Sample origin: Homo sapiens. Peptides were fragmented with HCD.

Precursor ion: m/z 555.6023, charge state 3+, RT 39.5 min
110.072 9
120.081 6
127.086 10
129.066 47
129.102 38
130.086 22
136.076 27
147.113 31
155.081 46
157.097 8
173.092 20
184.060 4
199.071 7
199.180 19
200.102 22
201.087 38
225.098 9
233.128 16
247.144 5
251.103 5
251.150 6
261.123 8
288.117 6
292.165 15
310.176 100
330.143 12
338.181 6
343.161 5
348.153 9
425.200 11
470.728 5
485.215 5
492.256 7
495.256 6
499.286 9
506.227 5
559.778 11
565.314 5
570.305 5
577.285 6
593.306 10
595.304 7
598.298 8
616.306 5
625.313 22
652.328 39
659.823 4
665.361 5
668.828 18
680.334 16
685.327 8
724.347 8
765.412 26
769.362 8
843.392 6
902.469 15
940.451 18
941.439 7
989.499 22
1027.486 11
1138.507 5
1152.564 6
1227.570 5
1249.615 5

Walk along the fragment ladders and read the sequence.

For precursor m/z 555.6023 and charge 3+: neutral mass 1663.785 Da.

y series | from C-terminus | start H2O + H+ (19.018):
y1 147.113: +128.095 = K
y2 310.176: +163.063 = Y
y3 425.200: +115.024 = D
y5 595.304: +170.104 = a gap that may be A + V, or G + L/I (this step gives no order)
y6 652.328: +57.024 = G
y7 765.412: +113.084 = L/I
y8 902.469: +137.057 = H
y9 989.499: +87.030 = S
y10 1152.564: +163.065 = Y
y11 1249.615: +97.051 = P
Step from the last y ion to MH+: 415.18 = a gap, not read here

b-ion series, N-terminus onward, starting at 1.007 (a proton):
b ion 129.066: +128.059 = a gap that may be Q, or A + G (this step gives no order)
b ion 200.102: +71.036 = A

b 200.102 plus y 1249.615 differs from the neutral mass plus two protons by 216.08 = a gap that may be D + T, or E + S (this step gives no order)

Sequence with mass gaps: [gap 128.059]A[gap 216.08]PYSHLG[gap 170.104]DYK. Leu and Ile weigh the same, so both are written L.

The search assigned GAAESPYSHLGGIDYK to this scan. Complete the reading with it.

GA weighs 128.059, for the gap of 128.059.
ES weighs 216.075, for the gap of 216.08.
GI weighs 170.106, for the gap of 170.104.
Whole peptide: calculated 1663.784 Da, measured 1663.785.

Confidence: near certain, 99%
Peaks accounted for:
  110.072 H immonium
  129.066 b2
  129.102 y1-H2O
  130.086 y1-NH3
  136.076 Y immonium
  147.113 y1
  173.092 AE-CO internal
  200.102 b3
  201.087 AE internal
  225.098 SH internal
  233.128 PY-CO internal
  251.103 YS internal
  251.150 HL internal
  261.123 PY internal
  288.117 AES internal
  292.165 y2-H2O
  310.176 y2
  330.143 SPY-H2O internal
  338.181 SHL internal
  343.161 GGID internal
  348.153 SPY internal
  425.200 y3
  485.215 PYSH internal
  495.256 y9^2
  595.304 y5
  598.298 PYSHL internal
  616.306 y11-H2O^2
  625.313 y11^2
  652.328 y6
  659.823 y12-H2O^2
  668.828 y12^2
  724.347 y13-H2O^2
  765.412 y7
  902.469 y8
  989.499 y9
  1152.564 y10
  1249.615 y11